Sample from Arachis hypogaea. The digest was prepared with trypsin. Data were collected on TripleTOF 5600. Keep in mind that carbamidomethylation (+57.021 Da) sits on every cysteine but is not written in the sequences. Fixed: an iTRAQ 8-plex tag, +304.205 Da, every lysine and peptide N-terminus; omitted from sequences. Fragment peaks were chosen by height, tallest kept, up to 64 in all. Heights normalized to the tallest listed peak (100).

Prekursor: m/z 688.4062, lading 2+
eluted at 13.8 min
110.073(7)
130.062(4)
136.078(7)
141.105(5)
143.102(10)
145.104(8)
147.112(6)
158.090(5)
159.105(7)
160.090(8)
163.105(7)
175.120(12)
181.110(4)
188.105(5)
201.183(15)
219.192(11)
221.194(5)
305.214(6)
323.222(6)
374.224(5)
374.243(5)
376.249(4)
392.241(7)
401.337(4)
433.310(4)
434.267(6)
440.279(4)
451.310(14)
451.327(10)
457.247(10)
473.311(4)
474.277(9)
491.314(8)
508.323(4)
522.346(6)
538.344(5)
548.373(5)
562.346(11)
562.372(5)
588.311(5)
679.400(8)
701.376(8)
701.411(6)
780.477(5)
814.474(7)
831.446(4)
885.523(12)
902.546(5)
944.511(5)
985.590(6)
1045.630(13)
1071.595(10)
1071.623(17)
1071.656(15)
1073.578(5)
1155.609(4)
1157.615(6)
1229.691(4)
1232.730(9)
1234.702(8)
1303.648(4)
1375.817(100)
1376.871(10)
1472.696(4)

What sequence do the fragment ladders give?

For precursor m/z 688.4062 and charge 2+: neutral mass 1374.798 Da.

y ladder, starting at 19.018 for water plus a proton, read from the C-terminus:
y1 175.120: +156.102 = R
y? 588.311: +413.191 = an open gap
y? 814.474: +226.163 = a gap consistent with L/I + L/I
y? 885.523: +71.049 = A
End of the y ladder to MH+: 490.28 = a mass that would fit W, or A + D, or E + G, after taking off the terminal +304.21

b ladder from the N-terminus, baseline proton = 1.007:
b1 392.241: +391.234 = S with the terminal +304.21
b2 491.314: +99.073 = V
b3 562.346: +71.032 = A
b? 902.546: +340.200 = an open gap

Given the precursor mass, the b ion at 902.546 and the y ion at 588.311 break bonds that are 114.04 apart: N
Given the precursor mass, the b ion at 902.546 and the y ion at 175.120 break bonds that are 299.15 apart: a mass that would fit L/I + W

These singly charged ions give only part of the sequence: SVA{226.163}N{299.15}R.

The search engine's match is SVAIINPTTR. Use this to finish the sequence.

- II: calculated 226.168, observed 226.163
- PTT: calculated 299.148, observed 299.15
Whole peptide: calculated 1374.814 Da, measured 1374.798.

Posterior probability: 0.99
Fragment matches: 175.120 y1 | 588.311 y5 | 814.474 y7 | 885.523 y8 | 392.241 b1 | 491.314 b2 | 562.346 b3 | 902.546 b6 | 158.090 y1-NH3 | 457.247 y4-NH3 | 473.311 b2-H2O | 679.400 p-H2O(2+) | 1375.817 p | 305.214 cleaved tag